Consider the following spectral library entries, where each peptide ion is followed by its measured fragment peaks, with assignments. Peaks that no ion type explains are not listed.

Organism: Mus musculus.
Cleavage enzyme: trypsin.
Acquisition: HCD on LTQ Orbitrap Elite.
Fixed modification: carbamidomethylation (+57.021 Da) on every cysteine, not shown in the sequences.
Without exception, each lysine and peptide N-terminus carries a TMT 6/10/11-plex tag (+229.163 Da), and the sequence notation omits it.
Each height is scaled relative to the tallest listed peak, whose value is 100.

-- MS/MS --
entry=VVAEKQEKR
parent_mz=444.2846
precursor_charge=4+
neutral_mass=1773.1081
# m/z	Int.	ion
101.071	4	immonium Q
102.055	15	immonium E
112.087	8	immonium R-NH3
158.093	5	y1-NH3
175.119	32	y1
230.171	100	whole tag
266.692	18	y2++
301.244	15	a1
329.239	29	b1
382.918	6	y5+++
400.311	4	a2
428.308	25	b2
482.633	10	y8+++
493.327	11	b5++
499.345	21	b3
557.355	7	b6++
600.395	3	a4
621.877	7	b7++
628.389	10	b4
644.390	12	y3-NH3
665.397	5	y7-NH3++
673.911	7	y7++
714.934	5	y8-NH3++
723.447	10	y8++
ID confidence: 0.99

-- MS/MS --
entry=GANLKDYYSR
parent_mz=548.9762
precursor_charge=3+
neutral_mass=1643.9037
# m/z	Int.	ion
112.087	17	immonium R-NH3
136.076	60	immonium Y
158.093	23	y1-NH3
175.119	84	y1
230.170	100	whole tag
245.124	18	y2-NH3
262.150	8	y2
287.190	9	b1
330.231	8	a2
358.229	11	b2
471.810	14	b5++
472.269	26	b3
529.324	80	b6++
585.357	11	b4
588.278	60	y4
610.857	16	b7++
ID confidence: 0.99

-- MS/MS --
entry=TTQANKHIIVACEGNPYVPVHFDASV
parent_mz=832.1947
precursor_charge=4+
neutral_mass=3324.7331
# m/z	Int.	ion
110.071	100	immonium H
120.081	10	immonium F
133.043	10	immonium C(cam)
136.076	15	immonium Y
205.119	9	y2
230.171	56	whole tag
233.129	41	int PY-CO
257.140	13	int HF-CO
261.124	32	int PY
285.135	19	int HF
290.082	6	int CE
331.219	7	b1
334.188	32	int PVH
360.190	11	int PYV
400.162	23	int HFD
413.913	55	b7+++
451.607	35	b8+++
471.201	10	int HFDA
481.257	6	int PVHF
489.303	25	b9+++
522.323	11	b10+++
522.658	13	b10+++ iso1
551.836	69	b6++
560.326	8	b3
596.283	20	int PVHFD
620.365	95	b7++
631.370	7	b4
667.320	12	int PVHFDA
675.311	26	y6
676.909	56	b8++
733.454	33	b9++
733.949	35	b9++ iso1
782.986	24	b10++
818.504	18	b11++
871.433	32	y8
991.561	7	b14++
1048.577	11	b15++
1230.625	6	y11
ID confidence: 0.99

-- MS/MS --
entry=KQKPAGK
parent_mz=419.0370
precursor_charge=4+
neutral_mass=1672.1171
# m/z	Int.	ion
230.171	100	whole tag
358.251	8	b2++
433.297	21	y2
504.334	12	y3
601.388	49	y4
ID confidence: 0.99

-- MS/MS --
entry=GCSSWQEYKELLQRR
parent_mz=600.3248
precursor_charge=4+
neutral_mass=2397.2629
# m/z	Int.	ion
101.071	11	immonium Q
102.055	7	immonium E
112.087	8	immonium R-NH3
133.043	8	immonium C(cam)
136.076	10	immonium Y
159.092	100	immonium W
175.119	41	y1
230.170	49	whole tag
287.194	7	b1
343.228	7	y5++
419.229	8	a2
442.255	4	y3-NH3
445.615	6	y8+++
447.224	15	b2
506.261	13	a3
516.245	4	b3-H2O
534.253	18	b3
555.339	7	y4-NH3
586.381	8	y7++
596.075	5	precursor-NH3++++
603.277	13	b4-H2O
621.288	54	b4
650.377	6	int EYK
667.911	6	y8++
723.923	8	y9-NH3++
732.432	13	y9++
787.954	12	y10-NH3++
796.458	14	y10++
807.371	10	b5
976.542	5	y13++
1064.483	6	b7
ID confidence: 0.99